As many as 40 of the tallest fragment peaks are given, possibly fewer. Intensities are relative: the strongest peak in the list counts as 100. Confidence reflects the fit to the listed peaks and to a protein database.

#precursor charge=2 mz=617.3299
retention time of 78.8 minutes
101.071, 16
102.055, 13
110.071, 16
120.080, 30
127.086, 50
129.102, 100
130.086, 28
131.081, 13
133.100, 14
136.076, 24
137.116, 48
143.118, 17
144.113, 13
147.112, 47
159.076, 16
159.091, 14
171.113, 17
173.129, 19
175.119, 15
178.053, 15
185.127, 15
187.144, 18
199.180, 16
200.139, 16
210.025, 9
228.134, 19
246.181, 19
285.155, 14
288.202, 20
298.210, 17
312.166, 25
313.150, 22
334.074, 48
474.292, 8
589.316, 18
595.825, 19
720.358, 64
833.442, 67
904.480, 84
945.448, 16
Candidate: (+43.01)-GTKALMDEVVK
Confidence: more likely than not
Other contenders: GTK(+43.01)ALMDEVVK (less likely)
Source protein: Phosphoglycerate kinase 1 (PGK1, P00558) | Residues: 351-361 | Organism: Homo sapiens | Measured neutral mass: 1232.645 Da
Fragment ions for the leading candidate:
129.10,y1-H2O
904.48,y8
833.44,y7
720.36,y6
147.11,y1
130.09,y1-NH3
312.17,b3-H2O
313.15,b3-NH3
246.18,y2
589.32,y5
102.06,imm. E
474.29,y4

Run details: The specimen is from Homo sapiens. Conditions of this sample: material: UPS1 protein standard spike-in; dose: 600 fmol UPS1; method: Q Exactive shotgun LC-MS/MS. The protein sample was treated with trypsin for digestion. Fragmentation technique: HCD.